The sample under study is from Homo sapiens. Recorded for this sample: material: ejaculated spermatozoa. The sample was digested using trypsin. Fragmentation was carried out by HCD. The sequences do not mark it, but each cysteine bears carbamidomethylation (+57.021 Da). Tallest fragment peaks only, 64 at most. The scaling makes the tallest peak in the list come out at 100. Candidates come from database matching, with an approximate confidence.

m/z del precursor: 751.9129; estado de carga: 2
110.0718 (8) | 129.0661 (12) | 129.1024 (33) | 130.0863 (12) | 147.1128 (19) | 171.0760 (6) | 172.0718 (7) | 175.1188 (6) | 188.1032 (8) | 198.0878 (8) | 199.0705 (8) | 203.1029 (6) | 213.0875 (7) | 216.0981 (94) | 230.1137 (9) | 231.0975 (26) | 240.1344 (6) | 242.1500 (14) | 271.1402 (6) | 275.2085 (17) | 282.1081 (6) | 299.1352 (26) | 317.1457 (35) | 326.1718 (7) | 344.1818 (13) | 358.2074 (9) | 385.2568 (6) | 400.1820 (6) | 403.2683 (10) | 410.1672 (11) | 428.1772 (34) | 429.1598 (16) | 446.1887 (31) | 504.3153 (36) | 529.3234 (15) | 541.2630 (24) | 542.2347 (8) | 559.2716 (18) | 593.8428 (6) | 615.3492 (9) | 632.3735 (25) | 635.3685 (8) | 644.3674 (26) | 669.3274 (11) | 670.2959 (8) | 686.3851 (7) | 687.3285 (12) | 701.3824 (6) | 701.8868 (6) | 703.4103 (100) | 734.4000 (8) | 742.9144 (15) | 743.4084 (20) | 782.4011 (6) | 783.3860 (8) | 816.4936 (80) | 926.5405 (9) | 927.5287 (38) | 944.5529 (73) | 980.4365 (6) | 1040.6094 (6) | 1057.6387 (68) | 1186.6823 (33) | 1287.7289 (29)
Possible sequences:
1. TNTELQIAQTQKK, high
Mods: none | Theoretical neutral mass: 1501.8100 Da | Matched intensity: 90% | Protein match: Dynein regulatory complex protein 9 (IQCG, Q9H095) | Observed mass: 1501.811 Da
Identified fragments: 129.1024 (y1-H2O); 130.0863 (y1-NH3); 147.1128 (y1); 188.1032 (a2); 198.0878 (b2-H2O); 199.0705 (b2-NH3); 203.1029 (internal TE-CO); 213.0875 (internal TE-H2O); 216.0981 (b2); 230.1137 (internal QT); 231.0975 (internal TE); 242.1500 (internal LQ); 275.2085 (y2); 299.1352 (b3-H2O); 317.1457 (b3); 326.1718 (internal TEL-H2O); 344.1818 (internal TEL); 358.2074 (internal TQK); 385.2568 (y3-H2O); 403.2683 (y3); 428.1772 (b4-H2O); 429.1598 (b4-NH3); 446.1887 (b4); 504.3153 (y4); 529.3234 (y9²⁺); 541.2630 (b5-H2O); 559.2716 (b5); 593.8428 (y10²⁺); 615.3492 (y5-NH3); 632.3735 (y5); 635.3685 (y11-H2O²⁺); 644.3674 (y11²⁺); 669.3274 (b6-H2O); 686.3851 (y6-NH3); 687.3285 (b6); 701.3824 (y12²⁺); 701.8868 (y12²⁺ isotope); 703.4103 (y6); 742.9144 (p-H2O²⁺); 782.4011 (b7-H2O); 783.3860 (b7-NH3); 816.4936 (y7); 926.5405 (y8-H2O); 927.5287 (y8-NH3); 944.5529 (y8); 1040.6094 (y9-NH3); 1057.6387 (y9); 1186.6823 (y10); 1287.7289 (y11)